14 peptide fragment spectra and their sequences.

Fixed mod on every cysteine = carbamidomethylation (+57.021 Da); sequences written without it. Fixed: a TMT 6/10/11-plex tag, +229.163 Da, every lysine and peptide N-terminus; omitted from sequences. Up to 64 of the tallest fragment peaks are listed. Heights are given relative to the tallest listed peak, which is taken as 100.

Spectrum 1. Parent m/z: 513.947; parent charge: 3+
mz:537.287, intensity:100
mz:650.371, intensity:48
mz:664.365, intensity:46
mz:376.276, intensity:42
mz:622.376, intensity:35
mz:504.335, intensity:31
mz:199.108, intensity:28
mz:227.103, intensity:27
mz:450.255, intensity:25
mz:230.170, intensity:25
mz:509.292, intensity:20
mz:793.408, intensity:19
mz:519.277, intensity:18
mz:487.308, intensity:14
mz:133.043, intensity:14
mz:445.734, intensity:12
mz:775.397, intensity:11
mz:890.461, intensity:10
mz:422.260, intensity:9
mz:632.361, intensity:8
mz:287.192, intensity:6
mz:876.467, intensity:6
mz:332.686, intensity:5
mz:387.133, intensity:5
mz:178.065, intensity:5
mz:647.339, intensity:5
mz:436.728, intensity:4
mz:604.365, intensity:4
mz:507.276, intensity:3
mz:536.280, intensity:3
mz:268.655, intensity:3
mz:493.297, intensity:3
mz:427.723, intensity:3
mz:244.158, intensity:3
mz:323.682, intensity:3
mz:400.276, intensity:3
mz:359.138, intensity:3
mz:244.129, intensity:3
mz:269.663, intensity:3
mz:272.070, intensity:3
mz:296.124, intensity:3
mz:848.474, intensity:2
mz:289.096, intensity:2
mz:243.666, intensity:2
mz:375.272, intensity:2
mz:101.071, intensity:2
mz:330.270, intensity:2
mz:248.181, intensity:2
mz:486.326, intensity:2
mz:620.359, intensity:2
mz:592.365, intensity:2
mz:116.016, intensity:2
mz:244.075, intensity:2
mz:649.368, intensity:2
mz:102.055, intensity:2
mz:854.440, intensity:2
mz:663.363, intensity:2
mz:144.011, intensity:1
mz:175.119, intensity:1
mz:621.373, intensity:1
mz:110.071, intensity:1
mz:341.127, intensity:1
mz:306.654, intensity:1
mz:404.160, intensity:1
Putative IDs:
  GYSIPECQK	99%
Chemical formula: C62[13C]8H112N14[15N]2O20S
Bond coverage: 8 of 8
Residues the ladder does not order: none
Peak annotations: 376.28: y1+; 504.34: y2+; 664.37: y3+; 332.69: y3++; 793.41: y4+; 890.46: y5+; 445.73: y5++; 287.19: b1+; 450.26: b2+; 537.29: b3+; 650.37: b4+; 876.47: b6+; 486.33: y2-H2O+; 487.31: y2-NH3+; 244.16: y2-NH3++; 647.34: y3-NH3+; 775.40: y4-H2O+; 436.73: y5-H2O++; 519.28: b3-H2O+; 632.36: b4-H2O+; 422.26: a2+; 509.29: a3+; 622.38: a4+; 848.47: a6+; 199.11: int. PE-CO; 227.10: int. PE; 289.10: int. CQ; 387.13: int. PEC; 101.07: Imm-Q; 102.06: Imm-E; 133.04: Imm-C(cam); 230.17: intact tag

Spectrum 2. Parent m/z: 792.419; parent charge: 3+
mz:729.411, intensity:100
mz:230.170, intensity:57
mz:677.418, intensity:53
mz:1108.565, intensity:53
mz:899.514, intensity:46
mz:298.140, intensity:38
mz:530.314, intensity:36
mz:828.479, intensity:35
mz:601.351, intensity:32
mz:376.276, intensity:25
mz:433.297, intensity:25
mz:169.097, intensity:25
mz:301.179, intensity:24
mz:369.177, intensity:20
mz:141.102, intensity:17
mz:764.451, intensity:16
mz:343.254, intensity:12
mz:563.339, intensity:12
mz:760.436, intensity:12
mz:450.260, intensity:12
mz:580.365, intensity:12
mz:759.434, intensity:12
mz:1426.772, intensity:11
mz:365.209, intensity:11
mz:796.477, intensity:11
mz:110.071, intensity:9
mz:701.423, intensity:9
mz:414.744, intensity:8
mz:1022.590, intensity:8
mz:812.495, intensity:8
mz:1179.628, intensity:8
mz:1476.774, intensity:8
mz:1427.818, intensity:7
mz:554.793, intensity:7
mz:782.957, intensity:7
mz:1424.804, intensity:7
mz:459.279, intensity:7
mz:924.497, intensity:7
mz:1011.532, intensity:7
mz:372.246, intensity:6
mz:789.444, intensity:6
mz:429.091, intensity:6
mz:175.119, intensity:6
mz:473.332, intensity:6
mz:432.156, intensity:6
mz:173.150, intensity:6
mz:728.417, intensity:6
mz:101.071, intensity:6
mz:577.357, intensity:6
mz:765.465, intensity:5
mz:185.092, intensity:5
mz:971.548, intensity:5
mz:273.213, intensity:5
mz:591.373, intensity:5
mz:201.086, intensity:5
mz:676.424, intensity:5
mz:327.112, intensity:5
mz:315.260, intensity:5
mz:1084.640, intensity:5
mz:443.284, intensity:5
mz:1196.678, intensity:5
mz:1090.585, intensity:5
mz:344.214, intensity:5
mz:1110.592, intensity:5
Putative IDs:
  AASAAQVAPAEAPSCSPFGK	99%
Chemical formula: C98[13C]8H169N25[15N]2O32S
Bond coverage: 13 of 19
Residues the ladder does not order: A1-A2, P9-A12, P13-C15
Peak annotations: 376.28: y1+; 433.30: y2+; 580.37: y3+; 677.42: y4+; 764.45: y5+; 1108.57: y8+; 554.79: y8++; 372.25: b2+; 459.28: b3+; 530.31: b4+; 601.35: b5+; 729.41: b6+; 828.48: b7+; 899.51: b8+; 563.34: y3-NH3+; 1179.63: b11-NH3+; 273.21: a1+; 141.10: int. AP-CO; 169.10: int. AP; 185.09: int. PS; 201.09: int. AE; 298.14: int. PAE; 369.18: int. APAE; 432.16: int. PSCS; 101.07: Imm-Q; 230.17: intact tag

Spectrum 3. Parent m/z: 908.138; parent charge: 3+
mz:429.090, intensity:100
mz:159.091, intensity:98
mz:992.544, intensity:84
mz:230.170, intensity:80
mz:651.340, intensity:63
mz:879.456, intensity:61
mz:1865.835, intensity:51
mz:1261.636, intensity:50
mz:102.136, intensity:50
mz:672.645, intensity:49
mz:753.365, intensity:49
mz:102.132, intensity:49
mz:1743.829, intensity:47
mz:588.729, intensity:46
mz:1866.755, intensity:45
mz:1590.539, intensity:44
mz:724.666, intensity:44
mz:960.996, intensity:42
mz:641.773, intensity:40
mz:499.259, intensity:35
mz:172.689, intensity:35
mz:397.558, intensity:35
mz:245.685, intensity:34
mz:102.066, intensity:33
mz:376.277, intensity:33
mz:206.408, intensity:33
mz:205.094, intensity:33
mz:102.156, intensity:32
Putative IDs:
  ATSELNTAEDWGLILDICDK	90%
Chemical formula: C113[13C]8H194N26[15N]2O40S
Bond coverage: 5 of 19
Residues the ladder does not order: A1-D10, W11-I14, D16-I17, C18-D19
Peak annotations: 376.28: y1+; 651.34: y3+; 879.46: y5+; 992.54: y6+; 1261.64: b10+; 159.09: Imm-W

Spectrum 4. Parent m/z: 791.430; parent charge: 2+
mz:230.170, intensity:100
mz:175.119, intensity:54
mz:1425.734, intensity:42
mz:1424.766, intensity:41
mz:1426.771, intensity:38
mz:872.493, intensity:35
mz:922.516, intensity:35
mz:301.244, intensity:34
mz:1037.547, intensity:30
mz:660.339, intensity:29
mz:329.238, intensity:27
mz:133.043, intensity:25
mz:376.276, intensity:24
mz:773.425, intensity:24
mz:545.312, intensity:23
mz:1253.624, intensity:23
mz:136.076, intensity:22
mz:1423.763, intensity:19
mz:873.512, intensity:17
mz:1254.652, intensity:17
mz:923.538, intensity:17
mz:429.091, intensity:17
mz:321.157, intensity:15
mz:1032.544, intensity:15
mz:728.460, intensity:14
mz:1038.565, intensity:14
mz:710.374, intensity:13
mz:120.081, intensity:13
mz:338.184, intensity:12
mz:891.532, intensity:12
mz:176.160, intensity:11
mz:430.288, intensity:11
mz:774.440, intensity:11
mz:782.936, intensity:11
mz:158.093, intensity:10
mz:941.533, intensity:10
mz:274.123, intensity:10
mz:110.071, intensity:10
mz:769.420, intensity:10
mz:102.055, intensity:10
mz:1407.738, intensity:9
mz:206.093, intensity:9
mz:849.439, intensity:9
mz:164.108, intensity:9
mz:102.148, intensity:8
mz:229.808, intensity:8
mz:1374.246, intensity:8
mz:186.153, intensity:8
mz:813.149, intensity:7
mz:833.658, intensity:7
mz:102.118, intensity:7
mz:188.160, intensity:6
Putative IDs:
  VTDDLVCLVYR	99%
Chemical formula: C67[13C]4H117N16[15N]O21S
Bond coverage: 8 of 10
Residues the ladder does not order: C7-V9
Peak annotations: 175.12: y1+; 338.18: y2+; 710.37: y5+; 922.52: y7+; 1037.55: y8+; 1253.62: y10+; 329.24: b1+; 430.29: b2+; 545.31: b3+; 660.34: b4+; 773.43: b5+; 872.49: b6+; 1407.74: b10+; 158.09: y1-NH3+; 321.16: y2-NH3+; 301.24: a1+; 274.12: int. CL; 133.04: Imm-C(cam); 136.08: Imm-Y; 230.17: intact tag

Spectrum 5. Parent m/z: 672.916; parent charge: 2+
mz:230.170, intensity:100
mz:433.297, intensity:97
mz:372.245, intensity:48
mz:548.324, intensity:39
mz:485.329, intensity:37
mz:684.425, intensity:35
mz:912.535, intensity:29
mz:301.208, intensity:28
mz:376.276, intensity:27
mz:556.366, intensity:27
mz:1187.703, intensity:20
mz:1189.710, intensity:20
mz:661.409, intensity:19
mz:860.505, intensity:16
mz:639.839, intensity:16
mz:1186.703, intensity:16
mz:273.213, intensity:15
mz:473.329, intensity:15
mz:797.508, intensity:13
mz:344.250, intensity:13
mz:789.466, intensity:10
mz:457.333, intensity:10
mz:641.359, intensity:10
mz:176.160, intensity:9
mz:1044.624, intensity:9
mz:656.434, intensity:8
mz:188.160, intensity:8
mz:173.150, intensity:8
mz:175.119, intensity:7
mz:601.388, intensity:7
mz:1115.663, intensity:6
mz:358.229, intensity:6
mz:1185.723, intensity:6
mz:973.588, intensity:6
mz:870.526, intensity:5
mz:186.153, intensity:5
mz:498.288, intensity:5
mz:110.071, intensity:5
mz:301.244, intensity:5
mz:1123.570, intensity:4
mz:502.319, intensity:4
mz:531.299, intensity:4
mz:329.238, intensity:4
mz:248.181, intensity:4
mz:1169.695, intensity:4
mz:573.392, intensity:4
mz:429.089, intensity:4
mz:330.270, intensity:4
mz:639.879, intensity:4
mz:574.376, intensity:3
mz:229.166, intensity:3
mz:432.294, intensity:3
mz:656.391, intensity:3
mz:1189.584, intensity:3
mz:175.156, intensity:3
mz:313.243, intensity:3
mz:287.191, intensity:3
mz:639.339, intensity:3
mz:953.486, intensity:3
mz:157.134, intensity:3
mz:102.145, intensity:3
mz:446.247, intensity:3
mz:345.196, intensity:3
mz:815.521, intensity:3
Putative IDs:
  GAGVAVLDGK	99%
Chemical formula: C54[13C]8H107N13[15N]2O17
Bond coverage: 6 of 9
Residues the ladder does not order: G3-V6
Peak annotations: 376.28: y1+; 433.30: y2+; 548.32: y3+; 661.41: y4+; 287.19: b1+; 358.23: b2+; 684.43: b6+; 797.51: b7+; 912.54: b8+; 531.30: y3-NH3+; 656.43: a6+; 230.17: intact tag

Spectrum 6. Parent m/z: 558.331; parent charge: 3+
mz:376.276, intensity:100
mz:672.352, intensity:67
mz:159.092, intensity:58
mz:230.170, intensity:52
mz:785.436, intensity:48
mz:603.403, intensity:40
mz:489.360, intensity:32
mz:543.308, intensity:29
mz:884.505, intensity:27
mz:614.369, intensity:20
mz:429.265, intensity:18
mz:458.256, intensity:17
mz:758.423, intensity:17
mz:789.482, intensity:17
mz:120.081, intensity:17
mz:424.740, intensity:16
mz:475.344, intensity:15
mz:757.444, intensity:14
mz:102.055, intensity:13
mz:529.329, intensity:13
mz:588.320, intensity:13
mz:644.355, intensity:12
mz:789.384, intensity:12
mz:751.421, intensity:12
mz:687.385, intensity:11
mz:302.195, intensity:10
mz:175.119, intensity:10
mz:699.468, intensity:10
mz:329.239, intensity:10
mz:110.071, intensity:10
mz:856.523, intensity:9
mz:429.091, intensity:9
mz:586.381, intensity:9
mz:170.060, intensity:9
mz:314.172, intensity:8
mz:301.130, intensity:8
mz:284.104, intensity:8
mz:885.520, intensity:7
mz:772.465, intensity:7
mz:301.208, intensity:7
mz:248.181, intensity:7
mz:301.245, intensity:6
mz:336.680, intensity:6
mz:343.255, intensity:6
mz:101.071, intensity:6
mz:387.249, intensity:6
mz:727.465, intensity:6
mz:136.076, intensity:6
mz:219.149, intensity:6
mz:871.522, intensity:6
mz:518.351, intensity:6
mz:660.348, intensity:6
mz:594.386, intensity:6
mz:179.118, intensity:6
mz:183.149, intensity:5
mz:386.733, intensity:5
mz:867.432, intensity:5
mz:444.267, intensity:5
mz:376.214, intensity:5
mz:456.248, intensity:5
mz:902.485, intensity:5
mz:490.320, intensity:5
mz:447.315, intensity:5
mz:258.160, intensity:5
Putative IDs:
  AQNELVWNIK	99%
Chemical formula: C71[13C]8H127N17[15N]2O20
Bond coverage: 9 of 9
Residues the ladder does not order: none
Peak annotations: 376.28: y1+; 489.36: y2+; 603.40: y3+; 789.48: y4+; 301.21: b1+; 429.27: b2+; 543.31: b3+; 672.35: b4+; 785.44: b5+; 884.51: b6+; 586.38: y3-NH3+; 386.73: y4-NH3++; 871.52: y5-NH3+; 644.36: a4+; 757.44: a5+; 301.13: int. WN; 456.25: int. NELV; 101.07: Imm-Q; 102.06: Imm-E; 159.09: Imm-W; 230.17: intact tag

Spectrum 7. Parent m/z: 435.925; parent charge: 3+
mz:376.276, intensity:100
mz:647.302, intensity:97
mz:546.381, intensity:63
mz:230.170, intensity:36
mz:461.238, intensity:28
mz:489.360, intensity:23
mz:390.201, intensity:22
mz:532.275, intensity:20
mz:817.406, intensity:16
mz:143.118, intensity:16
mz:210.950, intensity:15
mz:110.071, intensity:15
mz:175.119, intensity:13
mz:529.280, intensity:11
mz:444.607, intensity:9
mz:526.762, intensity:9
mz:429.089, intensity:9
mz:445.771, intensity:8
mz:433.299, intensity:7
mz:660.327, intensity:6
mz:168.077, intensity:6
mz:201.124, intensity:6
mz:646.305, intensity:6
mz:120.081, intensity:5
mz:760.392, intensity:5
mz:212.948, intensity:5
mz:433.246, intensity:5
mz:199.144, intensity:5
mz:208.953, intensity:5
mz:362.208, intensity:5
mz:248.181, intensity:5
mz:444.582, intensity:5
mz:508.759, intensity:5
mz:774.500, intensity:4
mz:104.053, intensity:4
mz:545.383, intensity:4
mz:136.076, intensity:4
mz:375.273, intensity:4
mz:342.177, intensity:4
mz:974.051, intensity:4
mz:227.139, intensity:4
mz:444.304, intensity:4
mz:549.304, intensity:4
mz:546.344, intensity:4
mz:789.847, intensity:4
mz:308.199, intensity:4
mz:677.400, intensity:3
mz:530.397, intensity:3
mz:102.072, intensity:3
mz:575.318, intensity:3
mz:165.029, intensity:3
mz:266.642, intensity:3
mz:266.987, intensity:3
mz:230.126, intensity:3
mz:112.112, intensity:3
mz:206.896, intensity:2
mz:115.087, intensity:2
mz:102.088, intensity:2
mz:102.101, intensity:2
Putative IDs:
  CAADLGLK	99%
Chemical formula: C51[13C]8H102N12[15N]2O16S
Bond coverage: 7 of 7
Residues the ladder does not order: none
Peak annotations: 376.28: y1+; 489.36: y2+; 546.38: y3+; 390.20: b1+; 461.24: b2+; 532.28: b3+; 647.30: b4+; 760.39: b5+; 817.41: b6+; 362.21: a1+; 433.25: a2+; 230.17: intact tag

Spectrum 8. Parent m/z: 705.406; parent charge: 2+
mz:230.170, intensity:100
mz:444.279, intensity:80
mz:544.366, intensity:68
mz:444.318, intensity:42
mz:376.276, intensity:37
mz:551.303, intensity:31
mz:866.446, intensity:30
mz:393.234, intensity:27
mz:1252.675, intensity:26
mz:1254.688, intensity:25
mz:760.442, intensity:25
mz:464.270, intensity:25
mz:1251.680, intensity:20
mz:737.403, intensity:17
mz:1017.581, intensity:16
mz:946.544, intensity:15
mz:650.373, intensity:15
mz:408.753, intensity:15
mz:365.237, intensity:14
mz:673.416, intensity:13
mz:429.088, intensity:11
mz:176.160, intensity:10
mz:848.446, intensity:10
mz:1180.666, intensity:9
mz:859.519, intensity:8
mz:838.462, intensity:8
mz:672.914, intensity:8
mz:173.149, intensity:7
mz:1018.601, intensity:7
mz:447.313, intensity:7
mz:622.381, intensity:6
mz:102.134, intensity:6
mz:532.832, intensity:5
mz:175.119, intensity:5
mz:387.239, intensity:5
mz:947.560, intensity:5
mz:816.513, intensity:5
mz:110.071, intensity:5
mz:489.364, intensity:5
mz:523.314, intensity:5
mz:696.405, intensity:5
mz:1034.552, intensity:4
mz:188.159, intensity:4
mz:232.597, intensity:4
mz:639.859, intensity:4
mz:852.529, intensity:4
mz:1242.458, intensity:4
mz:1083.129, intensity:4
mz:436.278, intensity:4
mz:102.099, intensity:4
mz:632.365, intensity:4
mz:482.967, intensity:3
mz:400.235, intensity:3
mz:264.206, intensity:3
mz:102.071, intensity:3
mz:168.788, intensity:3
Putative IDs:
  YASVSEPAK	99%
Chemical formula: C58[13C]8H106N12[15N]2O19
Bond coverage: 8 of 8
Residues the ladder does not order: none
Peak annotations: 376.28: y1+; 447.31: y2+; 544.37: y3+; 673.42: y4+; 760.44: y5+; 859.52: y6+; 946.54: y7+; 1017.58: y8+; 393.23: b1+; 464.27: b2+; 551.30: b3+; 650.37: b4+; 737.40: b5+; 866.45: b6+; 632.37: b4-H2O+; 365.24: a1+; 436.28: a2+; 523.31: a3+; 622.38: a4+; 696.41: prec-H2O++; 230.17: intact tag

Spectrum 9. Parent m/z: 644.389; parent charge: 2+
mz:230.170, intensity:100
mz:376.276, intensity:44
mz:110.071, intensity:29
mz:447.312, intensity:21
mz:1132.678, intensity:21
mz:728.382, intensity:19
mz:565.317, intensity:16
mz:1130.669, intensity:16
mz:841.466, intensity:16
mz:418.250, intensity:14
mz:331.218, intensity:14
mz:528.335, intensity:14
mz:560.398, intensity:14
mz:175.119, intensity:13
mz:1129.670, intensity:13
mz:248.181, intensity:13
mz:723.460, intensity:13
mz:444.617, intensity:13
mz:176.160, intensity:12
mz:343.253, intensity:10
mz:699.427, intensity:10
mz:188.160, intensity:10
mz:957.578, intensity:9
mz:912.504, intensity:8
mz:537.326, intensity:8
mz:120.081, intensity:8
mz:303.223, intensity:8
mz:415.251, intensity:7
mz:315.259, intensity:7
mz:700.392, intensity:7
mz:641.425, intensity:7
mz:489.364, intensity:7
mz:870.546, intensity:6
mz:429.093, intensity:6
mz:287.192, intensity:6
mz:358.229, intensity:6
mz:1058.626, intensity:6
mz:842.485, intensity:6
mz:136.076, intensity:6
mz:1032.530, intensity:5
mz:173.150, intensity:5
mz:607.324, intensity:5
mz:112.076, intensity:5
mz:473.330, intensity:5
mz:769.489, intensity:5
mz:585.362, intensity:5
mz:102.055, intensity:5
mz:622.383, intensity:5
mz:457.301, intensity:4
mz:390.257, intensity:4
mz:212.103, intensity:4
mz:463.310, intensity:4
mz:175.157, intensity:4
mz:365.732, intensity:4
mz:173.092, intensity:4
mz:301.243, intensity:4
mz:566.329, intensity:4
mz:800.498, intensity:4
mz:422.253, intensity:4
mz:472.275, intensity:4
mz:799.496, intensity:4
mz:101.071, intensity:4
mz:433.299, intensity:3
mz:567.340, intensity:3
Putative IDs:
  TSFYLAK	99%
Chemical formula: C56[13C]8H100N10[15N]2O15
Bond coverage: 6 of 6
Residues the ladder does not order: none
Peak annotations: 376.28: y1+; 447.31: y2+; 560.40: y3+; 723.46: y4+; 331.22: b1+; 418.25: b2+; 565.32: b3+; 728.38: b4+; 841.47: b5+; 912.50: b6+; 303.22: a1+; 390.26: a2+; 537.33: a3+; 120.08: Imm-F; 136.08: Imm-Y; 230.17: intact tag

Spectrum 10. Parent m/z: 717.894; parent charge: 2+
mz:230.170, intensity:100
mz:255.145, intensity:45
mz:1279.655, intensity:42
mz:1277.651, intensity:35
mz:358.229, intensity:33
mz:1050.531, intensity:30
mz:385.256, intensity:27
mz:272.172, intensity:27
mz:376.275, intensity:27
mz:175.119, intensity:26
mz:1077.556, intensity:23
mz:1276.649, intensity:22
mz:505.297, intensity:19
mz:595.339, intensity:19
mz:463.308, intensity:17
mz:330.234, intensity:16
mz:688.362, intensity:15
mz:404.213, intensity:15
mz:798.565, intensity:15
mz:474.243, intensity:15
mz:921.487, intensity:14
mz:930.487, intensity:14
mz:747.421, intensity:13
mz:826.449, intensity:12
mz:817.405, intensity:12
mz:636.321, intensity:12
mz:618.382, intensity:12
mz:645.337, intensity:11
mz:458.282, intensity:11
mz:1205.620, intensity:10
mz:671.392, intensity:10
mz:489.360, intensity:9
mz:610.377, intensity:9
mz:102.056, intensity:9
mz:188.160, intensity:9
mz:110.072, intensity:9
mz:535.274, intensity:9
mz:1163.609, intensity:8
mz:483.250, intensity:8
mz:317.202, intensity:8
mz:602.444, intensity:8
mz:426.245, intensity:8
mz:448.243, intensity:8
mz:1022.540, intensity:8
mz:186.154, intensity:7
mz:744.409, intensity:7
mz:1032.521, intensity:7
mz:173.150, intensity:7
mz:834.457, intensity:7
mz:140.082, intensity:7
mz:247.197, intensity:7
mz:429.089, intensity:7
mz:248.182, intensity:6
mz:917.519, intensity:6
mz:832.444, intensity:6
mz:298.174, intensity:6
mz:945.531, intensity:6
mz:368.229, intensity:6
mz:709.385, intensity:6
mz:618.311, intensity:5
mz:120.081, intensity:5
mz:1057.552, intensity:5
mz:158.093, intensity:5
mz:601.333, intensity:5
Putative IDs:
  QFLESSELPR	99%
Chemical formula: C61[13C]4H104N15[15N]O20
Bond coverage: 9 of 9
Residues the ladder does not order: none
Peak annotations: 175.12: y1+; 272.17: y2+; 385.26: y3+; 601.33: y5+; 688.36: y6+; 817.41: y7+; 930.49: y8+; 1077.56: y9+; 358.23: b1+; 505.30: b2+; 618.38: b3+; 747.42: b4+; 834.46: b5+; 921.49: b6+; 1050.53: b7+; 1163.61: b8+; 158.09: y1-NH3+; 255.15: y2-NH3+; 368.23: y3-NH3+; 1032.52: b7-H2O+; 330.23: a1+; 1022.54: a7+; 709.39: prec-NH3++; 102.06: Imm-E; 120.08: Imm-F; 230.17: intact tag

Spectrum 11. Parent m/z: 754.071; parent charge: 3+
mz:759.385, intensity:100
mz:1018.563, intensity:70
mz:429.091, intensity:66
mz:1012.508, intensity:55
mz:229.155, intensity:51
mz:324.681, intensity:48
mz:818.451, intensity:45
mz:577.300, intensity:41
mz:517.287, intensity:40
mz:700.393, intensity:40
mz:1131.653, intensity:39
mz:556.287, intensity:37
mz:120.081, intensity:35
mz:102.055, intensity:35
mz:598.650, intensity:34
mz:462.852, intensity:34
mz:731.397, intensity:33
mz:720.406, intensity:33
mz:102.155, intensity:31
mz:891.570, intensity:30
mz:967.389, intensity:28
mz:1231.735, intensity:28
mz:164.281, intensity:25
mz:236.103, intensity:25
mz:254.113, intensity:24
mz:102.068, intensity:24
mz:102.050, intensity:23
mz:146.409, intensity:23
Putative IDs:
  ESANQPSSVLSLLQSVSER	90%
Chemical formula: C92[13C]4H163N26[15N]O35
Bond coverage: 6 of 18
Residues the ladder does not order: E1-A3, N4-Q5, P6-V9, S11-L12, L13-Q14, S15-R19
Peak annotations: 577.30: y5+; 818.45: y7+; 1018.56: y9+; 1131.65: y10+; 517.29: b3+; 759.39: b5+; 1012.51: b8-H2O+; 731.40: a5+; 102.06: Imm-E

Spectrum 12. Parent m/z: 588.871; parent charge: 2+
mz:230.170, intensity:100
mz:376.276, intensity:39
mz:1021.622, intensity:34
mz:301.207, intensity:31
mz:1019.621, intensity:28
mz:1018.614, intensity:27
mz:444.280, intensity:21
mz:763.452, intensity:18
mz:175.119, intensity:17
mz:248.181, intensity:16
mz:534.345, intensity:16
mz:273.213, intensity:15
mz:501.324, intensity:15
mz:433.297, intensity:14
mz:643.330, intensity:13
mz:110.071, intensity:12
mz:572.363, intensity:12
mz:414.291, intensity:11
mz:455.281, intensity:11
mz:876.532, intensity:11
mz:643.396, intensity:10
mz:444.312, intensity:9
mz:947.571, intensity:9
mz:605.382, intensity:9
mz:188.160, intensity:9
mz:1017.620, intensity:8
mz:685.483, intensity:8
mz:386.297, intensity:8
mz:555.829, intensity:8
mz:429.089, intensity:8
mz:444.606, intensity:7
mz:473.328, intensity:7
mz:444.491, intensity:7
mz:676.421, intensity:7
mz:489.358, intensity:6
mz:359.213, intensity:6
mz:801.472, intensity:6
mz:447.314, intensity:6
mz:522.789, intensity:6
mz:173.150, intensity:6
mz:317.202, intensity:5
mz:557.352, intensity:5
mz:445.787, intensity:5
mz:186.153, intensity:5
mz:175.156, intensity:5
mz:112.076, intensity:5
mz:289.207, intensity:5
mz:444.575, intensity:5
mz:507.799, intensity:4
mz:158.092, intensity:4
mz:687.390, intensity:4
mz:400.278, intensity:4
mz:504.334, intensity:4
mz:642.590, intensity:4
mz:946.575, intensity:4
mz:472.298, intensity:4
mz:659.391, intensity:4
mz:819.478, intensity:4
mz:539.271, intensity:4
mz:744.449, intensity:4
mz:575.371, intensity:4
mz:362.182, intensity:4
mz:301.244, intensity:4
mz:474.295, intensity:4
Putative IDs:
  AISAATGK	99%
Chemical formula: C46[13C]8H95N11[15N]2O15
Bond coverage: 7 of 7
Residues the ladder does not order: none
Peak annotations: 376.28: y1+; 433.30: y2+; 534.35: y3+; 605.38: y4+; 676.42: y5+; 763.45: y6+; 876.53: y7+; 301.21: b1+; 414.29: b2+; 501.32: b3+; 572.36: b4+; 643.40: b5+; 744.45: b6+; 801.47: b7+; 659.39: y5-NH3+; 273.21: a1+; 386.30: a2+; 473.33: a3+; 230.17: intact tag

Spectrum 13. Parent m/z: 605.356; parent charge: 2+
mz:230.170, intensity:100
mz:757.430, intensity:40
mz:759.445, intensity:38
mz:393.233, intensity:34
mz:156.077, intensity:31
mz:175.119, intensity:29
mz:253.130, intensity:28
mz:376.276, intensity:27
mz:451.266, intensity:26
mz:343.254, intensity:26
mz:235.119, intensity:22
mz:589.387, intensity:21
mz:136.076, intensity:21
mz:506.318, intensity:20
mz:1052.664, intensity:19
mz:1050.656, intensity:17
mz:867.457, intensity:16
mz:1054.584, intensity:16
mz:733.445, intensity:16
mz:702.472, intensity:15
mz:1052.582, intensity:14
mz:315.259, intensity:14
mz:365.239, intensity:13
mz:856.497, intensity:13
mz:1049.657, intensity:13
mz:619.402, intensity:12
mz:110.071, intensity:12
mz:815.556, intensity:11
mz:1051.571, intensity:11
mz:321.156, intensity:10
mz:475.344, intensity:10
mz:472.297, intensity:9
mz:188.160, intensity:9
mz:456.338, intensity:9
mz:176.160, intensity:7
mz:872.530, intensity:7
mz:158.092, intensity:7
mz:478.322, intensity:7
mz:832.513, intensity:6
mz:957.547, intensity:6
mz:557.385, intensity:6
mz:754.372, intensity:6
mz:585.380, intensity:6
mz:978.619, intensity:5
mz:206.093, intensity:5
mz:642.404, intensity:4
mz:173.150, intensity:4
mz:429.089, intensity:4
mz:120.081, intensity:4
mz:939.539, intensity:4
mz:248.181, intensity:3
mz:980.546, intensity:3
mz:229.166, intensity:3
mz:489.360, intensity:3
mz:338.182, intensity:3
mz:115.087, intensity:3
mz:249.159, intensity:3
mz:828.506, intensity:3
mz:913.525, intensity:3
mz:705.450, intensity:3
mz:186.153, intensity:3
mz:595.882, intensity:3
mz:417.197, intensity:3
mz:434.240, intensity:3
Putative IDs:
  IITSDLYR	99%
Chemical formula: C52[13C]4H93N12[15N]O16
Bond coverage: 6 of 7
Residues the ladder does not order: S4-D5
Peak annotations: 175.12: y1+; 338.18: y2+; 451.27: y3+; 754.37: y6+; 867.46: y7+; 343.25: b1+; 456.34: b2+; 557.39: b3+; 759.45: b5+; 872.53: b6+; 158.09: y1-NH3+; 321.16: y2-NH3+; 315.26: a1+; 417.20: int. ITSD; 136.08: Imm-Y; 230.17: intact tag

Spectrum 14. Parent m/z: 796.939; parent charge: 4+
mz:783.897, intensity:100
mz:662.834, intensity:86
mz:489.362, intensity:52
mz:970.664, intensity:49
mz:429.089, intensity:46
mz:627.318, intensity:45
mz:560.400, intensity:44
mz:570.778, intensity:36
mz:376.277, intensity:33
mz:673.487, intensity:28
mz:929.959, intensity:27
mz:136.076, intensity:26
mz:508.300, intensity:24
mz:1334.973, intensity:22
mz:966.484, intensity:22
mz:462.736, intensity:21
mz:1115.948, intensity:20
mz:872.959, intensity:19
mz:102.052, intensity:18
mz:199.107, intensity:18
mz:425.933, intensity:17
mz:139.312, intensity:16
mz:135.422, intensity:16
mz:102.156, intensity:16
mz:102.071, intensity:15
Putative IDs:
  VDIDDHTDLAIEYEVSAVPTVLAIK	90%
Chemical formula: C138[13C]8H236N30[15N]2O46
Bond coverage: 11 of 24
Residues the ladder does not order: V1-H6, T7-D8, I11-E12, Y13-E14, V15-V18, P19-V21
Peak annotations: 376.28: y1+; 489.36: y2+; 560.40: y3+; 673.49: y4+; 970.66: y7+; 462.74: b6++; 570.78: b8++; 627.32: b9++; 662.83: b10++; 783.90: b12++; 929.96: b14++; 199.11: int. PT; 136.08: Imm-Y

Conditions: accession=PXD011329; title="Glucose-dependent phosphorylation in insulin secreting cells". In terms of species, the sample is from Rattus norvegicus. enzyme=trypsin. Tandem mass spectra were obtained on LTQ Orbitrap Elite.